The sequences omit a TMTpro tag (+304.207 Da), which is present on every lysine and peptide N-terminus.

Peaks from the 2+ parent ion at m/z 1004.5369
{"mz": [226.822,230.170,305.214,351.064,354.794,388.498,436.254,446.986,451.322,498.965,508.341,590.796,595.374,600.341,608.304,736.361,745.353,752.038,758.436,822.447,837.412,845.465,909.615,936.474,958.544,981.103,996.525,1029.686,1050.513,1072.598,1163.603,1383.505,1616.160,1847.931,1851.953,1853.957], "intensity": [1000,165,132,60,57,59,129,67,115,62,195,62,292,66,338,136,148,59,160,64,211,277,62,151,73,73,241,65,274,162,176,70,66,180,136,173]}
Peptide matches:
  MGDQTVNISYSGK (confidence 99%)
Modified residues: only the fixed ones
Theoretical neutral mass: 2007.0592 Da
Precursor mass error: +0.0 ppm
Intensity explained: 49%
Annotated peaks: {"y1": 451.322, "y2": 508.341, "y3": 595.374, "y4": 758.436, "y5": 845.465, "y6": 958.544, "y7": 1072.598, "b1": 436.254, "b3": 608.304, "b4": 736.361, "b5": 837.412, "b6": 936.474, "b7": 1050.513, "b8": 1163.603, "cleaved tag": 305.214}

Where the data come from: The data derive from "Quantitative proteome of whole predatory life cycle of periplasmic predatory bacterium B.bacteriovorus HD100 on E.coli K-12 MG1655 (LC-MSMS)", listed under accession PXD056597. Organism of origin: Bdellovibrio bacteriovorus HD100. Sample conditions: strain: HD100 and K-12 MG1655; material: cell pellet; genotype: wild type; medium: Ca/HEPES buffer. Cleaved with trypsin. These spectra were measured on Orbitrap Fusion Lumos.